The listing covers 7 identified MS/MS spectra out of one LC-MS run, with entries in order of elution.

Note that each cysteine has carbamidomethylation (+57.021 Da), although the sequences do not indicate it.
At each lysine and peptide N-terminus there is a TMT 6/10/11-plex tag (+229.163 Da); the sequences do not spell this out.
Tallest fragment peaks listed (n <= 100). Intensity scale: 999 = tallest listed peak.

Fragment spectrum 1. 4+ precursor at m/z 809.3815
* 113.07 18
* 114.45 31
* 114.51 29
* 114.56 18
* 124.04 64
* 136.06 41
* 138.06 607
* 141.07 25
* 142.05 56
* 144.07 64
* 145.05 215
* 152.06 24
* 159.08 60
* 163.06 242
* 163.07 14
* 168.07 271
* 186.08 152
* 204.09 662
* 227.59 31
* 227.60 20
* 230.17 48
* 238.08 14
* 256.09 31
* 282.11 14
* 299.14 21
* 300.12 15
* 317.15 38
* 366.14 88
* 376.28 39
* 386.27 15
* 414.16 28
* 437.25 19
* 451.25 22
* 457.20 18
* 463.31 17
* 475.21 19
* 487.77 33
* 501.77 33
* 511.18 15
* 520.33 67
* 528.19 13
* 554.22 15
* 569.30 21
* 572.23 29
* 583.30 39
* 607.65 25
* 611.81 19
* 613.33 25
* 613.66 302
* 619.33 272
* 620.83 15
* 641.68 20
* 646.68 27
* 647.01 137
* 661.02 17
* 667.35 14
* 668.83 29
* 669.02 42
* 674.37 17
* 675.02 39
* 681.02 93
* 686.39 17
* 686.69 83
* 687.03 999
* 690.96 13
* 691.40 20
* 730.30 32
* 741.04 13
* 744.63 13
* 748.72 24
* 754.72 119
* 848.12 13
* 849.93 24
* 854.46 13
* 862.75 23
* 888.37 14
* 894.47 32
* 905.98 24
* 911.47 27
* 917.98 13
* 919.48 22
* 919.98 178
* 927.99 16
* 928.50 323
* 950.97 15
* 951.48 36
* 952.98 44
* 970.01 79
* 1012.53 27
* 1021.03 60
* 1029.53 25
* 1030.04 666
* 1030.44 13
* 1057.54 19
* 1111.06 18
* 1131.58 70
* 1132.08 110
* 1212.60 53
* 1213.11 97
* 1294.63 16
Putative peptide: RYHSQTYGNGSK plus an N-glycan near 1379 Da; its composition is open
Confidence: 90%
What each peak is: 376.28 is y1 +K; 463.31 is y2 +S; 520.33 is y3 +G; 691.40 is y5 +GN; 854.46 is y6 +Y; 386.27 is b1 +R; 686.39 is b3 +YH; 451.25 is b5++ +SQ; 501.77 is b6++ +T; 583.30 is b7++ +Y; 611.81 is b8++ +G; 668.83 is b9++ +N; 674.37 is y5-NH3; 138.06 is ox HexNAc fragment; 144.07 is ox HexNAc fragment; 168.07 is ox HexNAc-2H2O; 186.08 is ox HexNAc-H2O; 204.09 is ox HexNAc; 366.14 is ox HexHexNAc; 528.19 is ox Hex2HexNAc; 619.33 is Y0+++; 687.03 is Y1+++; 754.72 is Y2+++; 862.75 is Y4+++; 928.50 is Y0++; 1030.04 is Y1++; 1131.58 is Y2++; 1212.60 is Y3++; 299.14 is int. SQT-H2O; 317.15 is int. SQT; 230.17 is cleaved tag; 1132.08 is Y2++ M+1; 1213.11 is Y3++ M+1

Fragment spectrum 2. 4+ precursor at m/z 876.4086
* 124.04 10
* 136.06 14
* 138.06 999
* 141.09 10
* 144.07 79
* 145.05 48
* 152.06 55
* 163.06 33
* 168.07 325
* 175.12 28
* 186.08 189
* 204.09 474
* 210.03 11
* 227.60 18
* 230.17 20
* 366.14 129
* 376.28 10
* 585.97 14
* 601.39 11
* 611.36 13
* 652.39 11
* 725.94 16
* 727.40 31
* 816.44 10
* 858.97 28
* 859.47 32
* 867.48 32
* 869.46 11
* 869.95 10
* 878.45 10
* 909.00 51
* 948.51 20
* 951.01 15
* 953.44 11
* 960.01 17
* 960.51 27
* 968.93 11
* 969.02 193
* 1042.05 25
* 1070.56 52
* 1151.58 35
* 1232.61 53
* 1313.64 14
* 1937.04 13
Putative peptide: MHLNGSNVQVLHR plus an N-glycan near 1769 Da; its composition is open
Confidence: 90%
What each peak is: 175.12 is y1 +R; 652.39 is y5; 611.36 is b3 +MHL; 869.46 is b6 +NGS; 138.06 is ox HexNAc fragment; 144.07 is ox HexNAc fragment; 168.07 is ox HexNAc-2H2O; 186.08 is ox HexNAc-H2O; 204.09 is ox HexNAc; 366.14 is ox HexHexNAc; 867.48 is Y0++; 969.02 is Y1++; 1042.05 is Y1+Fuc++; 1070.56 is Y2++; 1151.58 is Y3++; 1232.61 is Y4++; 1313.64 is Y5++; 1937.04 is Y1; 230.17 is cleaved tag

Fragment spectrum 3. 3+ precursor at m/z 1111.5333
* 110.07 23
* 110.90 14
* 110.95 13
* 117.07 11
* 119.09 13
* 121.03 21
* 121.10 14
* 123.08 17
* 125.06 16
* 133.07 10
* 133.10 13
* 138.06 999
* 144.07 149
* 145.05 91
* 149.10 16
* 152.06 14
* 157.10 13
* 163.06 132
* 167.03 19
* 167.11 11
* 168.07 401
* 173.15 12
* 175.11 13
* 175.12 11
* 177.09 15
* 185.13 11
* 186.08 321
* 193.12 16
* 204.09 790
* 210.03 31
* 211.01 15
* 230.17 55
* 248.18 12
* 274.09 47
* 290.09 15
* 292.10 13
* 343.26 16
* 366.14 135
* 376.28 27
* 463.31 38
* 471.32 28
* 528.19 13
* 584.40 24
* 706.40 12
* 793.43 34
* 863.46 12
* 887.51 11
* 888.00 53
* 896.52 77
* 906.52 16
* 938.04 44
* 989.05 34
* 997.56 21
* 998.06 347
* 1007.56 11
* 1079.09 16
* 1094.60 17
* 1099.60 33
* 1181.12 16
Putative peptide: LGAINSTLSNESK with an N-glycan of about 1541 Da, composition not settled
Confidence: 90%
What each peak is: 376.28 is y1 +K; 463.31 is y2 +S; 706.40 is y4 +NE; 793.43 is y5 +S; 906.52 is y6 +L; 1007.56 is y7 +T; 1094.60 is y8 +S; 343.26 is b1 +L; 471.32 is b3 +GA; 584.40 is b4 +I; 138.06 is ox HexNAc fragment; 144.07 is ox HexNAc fragment; 168.07 is ox HexNAc-2H2O; 186.08 is ox HexNAc-H2O; 204.09 is ox HexNAc; 366.14 is ox HexHexNAc; 528.19 is ox Hex2HexNAc; 896.52 is Y0++; 998.06 is Y1++; 1099.60 is Y2++; 230.17 is cleaved tag

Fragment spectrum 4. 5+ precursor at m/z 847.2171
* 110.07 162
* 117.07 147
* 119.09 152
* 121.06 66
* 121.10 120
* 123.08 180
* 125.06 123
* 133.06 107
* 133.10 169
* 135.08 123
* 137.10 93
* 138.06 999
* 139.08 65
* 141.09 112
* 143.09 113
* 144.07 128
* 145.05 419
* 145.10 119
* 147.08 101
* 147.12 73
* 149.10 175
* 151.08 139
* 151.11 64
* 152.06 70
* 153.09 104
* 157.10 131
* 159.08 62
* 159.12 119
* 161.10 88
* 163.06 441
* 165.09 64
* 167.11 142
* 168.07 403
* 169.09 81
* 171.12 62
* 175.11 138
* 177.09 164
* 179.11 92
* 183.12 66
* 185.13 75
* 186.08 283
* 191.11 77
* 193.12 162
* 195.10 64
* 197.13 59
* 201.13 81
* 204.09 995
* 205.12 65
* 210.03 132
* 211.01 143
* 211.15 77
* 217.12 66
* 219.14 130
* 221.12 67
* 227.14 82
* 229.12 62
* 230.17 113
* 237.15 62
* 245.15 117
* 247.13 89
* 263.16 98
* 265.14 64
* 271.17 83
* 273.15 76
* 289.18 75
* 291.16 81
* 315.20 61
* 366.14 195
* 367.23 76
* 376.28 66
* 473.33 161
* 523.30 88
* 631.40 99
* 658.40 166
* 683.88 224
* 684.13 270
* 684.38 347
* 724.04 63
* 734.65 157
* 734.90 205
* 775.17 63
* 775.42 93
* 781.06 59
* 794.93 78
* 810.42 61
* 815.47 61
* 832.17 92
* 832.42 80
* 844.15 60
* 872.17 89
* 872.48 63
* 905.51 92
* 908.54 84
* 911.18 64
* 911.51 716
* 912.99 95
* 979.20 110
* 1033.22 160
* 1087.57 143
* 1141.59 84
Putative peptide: SLLDHLHVGVGRDNVSQPK with an N-glycan of about 1703 Da, composition not settled
Confidence: 90%
What each peak is: 376.28 is y1 +K; 473.33 is y2 +P; 658.40 is b4; 908.54 is b6 +HL; 523.30 is b7++ +H; 684.38 is y11-H2O++; 912.99 is b15-NH3++; 138.06 is ox HexNAc fragment; 144.07 is ox HexNAc fragment; 168.07 is ox HexNAc-2H2O; 186.08 is ox HexNAc-H2O; 204.09 is ox HexNAc; 366.14 is ox HexHexNAc; 683.88 is Y1++++; 734.65 is Y2++++; 775.17 is Y3++++; 911.51 is Y1+++; 979.20 is Y2+++; 1033.22 is Y3+++; 110.07 is immonium H; 230.17 is cleaved tag; 684.13 is Y1++++ M+1; 734.90 is Y2++++ M+1; 775.42 is Y3++++ M+1

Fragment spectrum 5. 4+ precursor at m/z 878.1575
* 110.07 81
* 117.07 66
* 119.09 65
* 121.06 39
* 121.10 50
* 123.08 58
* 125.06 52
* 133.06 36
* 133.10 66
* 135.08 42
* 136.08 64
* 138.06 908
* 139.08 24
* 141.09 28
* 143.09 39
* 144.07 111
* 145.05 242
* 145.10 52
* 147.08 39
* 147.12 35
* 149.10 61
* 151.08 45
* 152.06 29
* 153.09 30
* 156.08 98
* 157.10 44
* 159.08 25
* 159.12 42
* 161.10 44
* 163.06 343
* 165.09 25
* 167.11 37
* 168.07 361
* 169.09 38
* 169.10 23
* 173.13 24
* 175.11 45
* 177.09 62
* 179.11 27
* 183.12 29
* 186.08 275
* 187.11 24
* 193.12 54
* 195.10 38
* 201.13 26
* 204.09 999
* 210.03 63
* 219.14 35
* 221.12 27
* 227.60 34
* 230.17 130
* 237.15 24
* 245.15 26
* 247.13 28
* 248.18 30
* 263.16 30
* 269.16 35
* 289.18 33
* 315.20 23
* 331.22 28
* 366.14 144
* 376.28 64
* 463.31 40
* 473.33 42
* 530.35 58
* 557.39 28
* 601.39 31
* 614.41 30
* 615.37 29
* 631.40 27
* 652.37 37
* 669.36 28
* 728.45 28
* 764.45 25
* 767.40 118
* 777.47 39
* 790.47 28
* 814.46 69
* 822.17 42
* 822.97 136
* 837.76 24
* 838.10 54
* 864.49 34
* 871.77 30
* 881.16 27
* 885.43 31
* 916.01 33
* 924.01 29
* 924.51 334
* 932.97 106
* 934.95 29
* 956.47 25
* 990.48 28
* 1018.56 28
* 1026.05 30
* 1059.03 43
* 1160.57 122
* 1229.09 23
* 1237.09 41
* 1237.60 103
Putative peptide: TLLGYYNQSK plus an N-glycan near 1865 Da; its composition is open
Confidence: 90%
What each peak is: 376.28 is y1 +K; 463.31 is y2 +S; 331.22 is b1 +T; 557.39 is b3 +LL; 614.41 is b4 +G; 777.47 is b5 +Y; 138.06 is ox HexNAc fragment; 144.07 is ox HexNAc fragment; 168.07 is ox HexNAc-2H2O; 186.08 is ox HexNAc-H2O; 204.09 is ox HexNAc; 366.14 is ox HexHexNAc; 822.97 is Y0++; 924.51 is Y1++; 1026.05 is Y2++; 136.08 is immonium Y; 230.17 is cleaved tag

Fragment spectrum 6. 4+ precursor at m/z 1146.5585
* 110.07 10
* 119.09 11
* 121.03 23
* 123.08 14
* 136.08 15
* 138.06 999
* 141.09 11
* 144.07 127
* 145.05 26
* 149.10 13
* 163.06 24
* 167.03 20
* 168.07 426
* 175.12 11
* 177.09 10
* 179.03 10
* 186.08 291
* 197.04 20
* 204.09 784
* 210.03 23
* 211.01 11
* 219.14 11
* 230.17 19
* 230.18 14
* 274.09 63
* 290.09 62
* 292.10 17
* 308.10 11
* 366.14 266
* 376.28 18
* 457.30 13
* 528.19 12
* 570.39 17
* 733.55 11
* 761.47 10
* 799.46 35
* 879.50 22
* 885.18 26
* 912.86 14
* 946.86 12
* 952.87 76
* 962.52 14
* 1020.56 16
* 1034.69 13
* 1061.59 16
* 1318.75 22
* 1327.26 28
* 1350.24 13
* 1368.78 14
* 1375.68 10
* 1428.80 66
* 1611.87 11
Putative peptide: NLINDYVSNQTQGMIKK with an N-glycan of about 1930 Da, composition not settled
Confidence: 90%
What each peak is: 376.28 is y1 +K; 733.55 is y2 +K; 1034.69 is y5 +GMI; 457.30 is b2 +NL; 570.39 is b3 +I; 799.46 is b5 +ND; 962.52 is b6 +Y; 1061.59 is b7 +V; 138.06 is ox HexNAc fragment; 144.07 is ox HexNAc fragment; 168.07 is ox HexNAc-2H2O; 186.08 is ox HexNAc-H2O; 204.09 is ox HexNAc; 290.09 is ox NeuGc-H2O; 308.10 is ox NeuGc; 366.14 is ox HexHexNAc; 528.19 is ox Hex2HexNAc; 885.18 is Y0+++; 952.87 is Y1+++; 1020.56 is Y2+++; 1327.26 is Y0++; 1428.80 is Y1++; 136.08 is immonium Y

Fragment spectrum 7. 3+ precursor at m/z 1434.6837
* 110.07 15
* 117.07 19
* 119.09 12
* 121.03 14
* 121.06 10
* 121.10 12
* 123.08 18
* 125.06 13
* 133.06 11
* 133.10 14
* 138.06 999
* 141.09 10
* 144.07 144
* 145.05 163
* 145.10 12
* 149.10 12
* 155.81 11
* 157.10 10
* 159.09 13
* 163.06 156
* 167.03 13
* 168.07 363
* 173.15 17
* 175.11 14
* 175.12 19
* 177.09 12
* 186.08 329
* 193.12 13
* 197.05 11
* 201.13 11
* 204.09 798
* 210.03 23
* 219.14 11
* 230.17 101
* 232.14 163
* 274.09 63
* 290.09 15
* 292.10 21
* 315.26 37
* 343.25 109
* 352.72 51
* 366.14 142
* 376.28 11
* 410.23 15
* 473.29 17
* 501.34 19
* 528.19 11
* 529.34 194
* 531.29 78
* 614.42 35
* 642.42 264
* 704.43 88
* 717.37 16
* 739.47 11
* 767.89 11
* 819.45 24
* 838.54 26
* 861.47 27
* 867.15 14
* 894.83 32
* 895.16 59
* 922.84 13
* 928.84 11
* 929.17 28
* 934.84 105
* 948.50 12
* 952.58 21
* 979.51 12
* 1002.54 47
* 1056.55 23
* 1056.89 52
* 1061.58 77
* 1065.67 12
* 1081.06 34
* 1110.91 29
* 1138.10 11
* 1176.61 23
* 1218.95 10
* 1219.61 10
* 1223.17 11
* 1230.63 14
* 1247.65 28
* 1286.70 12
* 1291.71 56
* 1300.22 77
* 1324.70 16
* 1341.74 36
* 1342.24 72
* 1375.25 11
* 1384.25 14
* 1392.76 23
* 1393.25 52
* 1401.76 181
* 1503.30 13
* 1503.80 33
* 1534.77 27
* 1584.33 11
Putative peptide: LWLPVNLTWADLEDKDGR, glycosylated (about 1703 Da of glycan, composition uncertain)
Confidence: 90%
What each peak is: 175.12 is y1 +R; 232.14 is y2 +G; 704.43 is y4 +KD; 352.72 is y4++; 819.45 is y5 +D; 410.23 is y5++; 948.50 is y6 +E; 1061.58 is y7 +L; 531.29 is y7++; 1176.61 is y8 +D; 1247.65 is y9 +A; 717.37 is y10++ +W; 1534.77 is y11 +T; 767.89 is y11++; 979.51 is y15++; 343.25 is b1 +L; 529.34 is b2 +W; 642.42 is b3 +L; 739.47 is b4 +P; 838.54 is b5 +V; 952.58 is b6 +N; 1065.67 is b7 +L; 1230.63 is y9-NH3; 315.26 is a1; 501.34 is a2; 614.42 is a3; 138.06 is ox HexNAc fragment; 144.07 is ox HexNAc fragment; 168.07 is ox HexNAc-2H2O; 186.08 is ox HexNAc-H2O; 204.09 is ox HexNAc; 366.14 is ox HexHexNAc; 528.19 is ox Hex2HexNAc; 867.15 is Y0+++; 934.84 is Y1+++; 1002.54 is Y2+++; 1056.55 is Y3+++; 1300.22 is Y0++; 1401.76 is Y1++; 1503.30 is Y2++; 1584.33 is Y3++; 473.29 is int. DK; 159.09 is immonium W; 230.17 is cleaved tag; 1056.89 is Y3+++ M+1; 1503.80 is Y2++ M+1

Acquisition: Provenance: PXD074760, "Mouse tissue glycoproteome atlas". Biological source: Mus musculus. Conditions of this sample: strain: C57BL/6N; material: small intestine; extract: glycopeptide enriched (ZIC-HILIC); sex: 5 male and 5 female mice plus pooled reference in one TMT set. Digestion protease: trypsin. Setup: Orbitrap Exploris 240, HCD.